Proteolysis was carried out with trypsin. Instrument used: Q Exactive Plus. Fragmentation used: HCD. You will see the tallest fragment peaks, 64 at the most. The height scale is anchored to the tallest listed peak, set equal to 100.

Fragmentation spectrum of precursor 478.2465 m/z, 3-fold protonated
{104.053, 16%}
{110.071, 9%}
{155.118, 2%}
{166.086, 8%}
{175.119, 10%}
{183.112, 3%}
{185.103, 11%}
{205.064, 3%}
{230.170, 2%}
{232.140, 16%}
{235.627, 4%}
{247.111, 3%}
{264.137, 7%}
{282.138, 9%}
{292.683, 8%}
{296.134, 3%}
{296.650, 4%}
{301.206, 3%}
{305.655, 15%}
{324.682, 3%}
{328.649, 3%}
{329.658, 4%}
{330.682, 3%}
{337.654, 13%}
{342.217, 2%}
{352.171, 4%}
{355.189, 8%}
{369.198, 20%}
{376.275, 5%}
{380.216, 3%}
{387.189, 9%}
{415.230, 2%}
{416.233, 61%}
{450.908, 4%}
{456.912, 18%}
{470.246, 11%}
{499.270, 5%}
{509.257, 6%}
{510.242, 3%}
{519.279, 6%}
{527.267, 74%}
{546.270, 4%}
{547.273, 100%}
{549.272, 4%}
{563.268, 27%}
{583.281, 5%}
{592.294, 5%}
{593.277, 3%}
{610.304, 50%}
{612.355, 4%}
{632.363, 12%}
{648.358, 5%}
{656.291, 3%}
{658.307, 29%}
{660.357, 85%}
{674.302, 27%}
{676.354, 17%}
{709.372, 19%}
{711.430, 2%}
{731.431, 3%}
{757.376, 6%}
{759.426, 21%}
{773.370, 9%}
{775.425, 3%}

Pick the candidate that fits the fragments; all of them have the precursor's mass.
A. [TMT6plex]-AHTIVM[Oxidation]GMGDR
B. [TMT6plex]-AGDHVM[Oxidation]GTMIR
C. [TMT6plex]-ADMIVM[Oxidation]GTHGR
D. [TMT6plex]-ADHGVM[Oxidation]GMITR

C, sequence [TMT6plex]-ADMIVM[Oxidation]GTHGR. Tally of matched b and y ions: 2 for A, 6 for B, 17 for C and 8 for D.

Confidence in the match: 99%
Annotated peaks: 104.053 [immonium M] | 110.071 [immonium H] | 175.119 [y1] | 185.103 [y3²⁺] | 205.064 [int(M[Oxidation]G)] | 230.170 [cleaved tag] | 232.140 [y2] | 235.627 [y4²⁺] | 247.111 [int(VM[Oxidation])] | 264.137 [y5²⁺] | 296.134 [int(GTH)] | 301.206 [b1] | 305.655 [y6-CH4SO²⁺] | 328.649 [y6-H2O²⁺] | 337.654 [y6²⁺] | 352.171 [y3-NH3] | 355.189 [y7-CH4SO²⁺] | 369.198 [y3] | 387.189 [y7²⁺] | 416.233 [b2] | 456.912 [prec-CH4SO³⁺] | 470.246 [y4] | 510.242 [y5-NH3] | 519.279 [a3] | 527.267 [y5] | 547.273 [b3] | 592.294 [b9-H2O²⁺] | 610.304 [y6-CH4SO] | 632.363 [a4] | 656.291 [y6-H2O] | 660.357 [b4] | 674.302 [y6] | 709.372 [y7-CH4SO] | 731.431 [a5] | 759.426 [b5] | 773.370 [y7]